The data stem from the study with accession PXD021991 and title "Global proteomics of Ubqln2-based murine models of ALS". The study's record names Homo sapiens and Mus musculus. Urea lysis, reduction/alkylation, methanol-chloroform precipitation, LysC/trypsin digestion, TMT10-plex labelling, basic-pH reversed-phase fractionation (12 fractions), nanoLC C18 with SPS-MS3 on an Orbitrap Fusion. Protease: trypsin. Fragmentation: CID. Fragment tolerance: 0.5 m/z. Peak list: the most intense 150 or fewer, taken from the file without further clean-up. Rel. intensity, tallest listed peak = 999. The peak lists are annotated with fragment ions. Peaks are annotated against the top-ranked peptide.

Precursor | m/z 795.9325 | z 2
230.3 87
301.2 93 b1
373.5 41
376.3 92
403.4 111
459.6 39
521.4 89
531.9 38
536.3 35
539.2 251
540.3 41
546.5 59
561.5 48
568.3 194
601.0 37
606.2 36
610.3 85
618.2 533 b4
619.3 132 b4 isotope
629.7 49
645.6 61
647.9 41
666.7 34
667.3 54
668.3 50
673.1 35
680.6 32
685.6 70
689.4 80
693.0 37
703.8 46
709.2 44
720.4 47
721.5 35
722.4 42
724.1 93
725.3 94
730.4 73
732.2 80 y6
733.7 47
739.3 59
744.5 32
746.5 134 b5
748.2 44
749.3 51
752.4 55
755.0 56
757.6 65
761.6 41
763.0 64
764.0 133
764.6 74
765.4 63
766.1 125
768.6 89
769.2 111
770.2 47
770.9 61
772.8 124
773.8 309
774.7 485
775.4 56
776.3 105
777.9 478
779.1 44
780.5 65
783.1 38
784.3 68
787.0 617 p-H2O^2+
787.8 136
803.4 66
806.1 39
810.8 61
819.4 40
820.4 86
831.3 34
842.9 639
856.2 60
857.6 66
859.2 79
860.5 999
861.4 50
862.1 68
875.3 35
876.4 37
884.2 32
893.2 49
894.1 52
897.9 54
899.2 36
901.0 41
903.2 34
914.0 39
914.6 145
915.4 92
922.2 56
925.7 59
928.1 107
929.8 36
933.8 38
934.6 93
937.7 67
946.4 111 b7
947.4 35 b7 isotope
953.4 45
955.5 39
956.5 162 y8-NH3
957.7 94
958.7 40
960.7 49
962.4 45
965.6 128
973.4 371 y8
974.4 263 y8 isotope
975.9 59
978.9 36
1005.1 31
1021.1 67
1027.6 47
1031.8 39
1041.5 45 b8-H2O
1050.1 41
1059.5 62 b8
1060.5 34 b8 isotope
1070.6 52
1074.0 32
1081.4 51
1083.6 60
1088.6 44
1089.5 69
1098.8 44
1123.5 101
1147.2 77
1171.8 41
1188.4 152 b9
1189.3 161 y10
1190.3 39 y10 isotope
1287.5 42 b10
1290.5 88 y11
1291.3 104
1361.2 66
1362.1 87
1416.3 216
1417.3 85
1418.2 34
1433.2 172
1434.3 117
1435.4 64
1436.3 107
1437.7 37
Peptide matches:
- [+229.1629]-ATTDQLSLEVER (confidence 0.99)
Calculated monoisotopic mass: 1589.8464 Da | Matched intensity: 22% | Bonds covered: 9 of 11 | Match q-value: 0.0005 | Protein: Nesprin-1 (Syne1, Q6ZWR6) | Observed mass: 1589.850 Da | Stretches of unproven order: T3-D4, E11-R12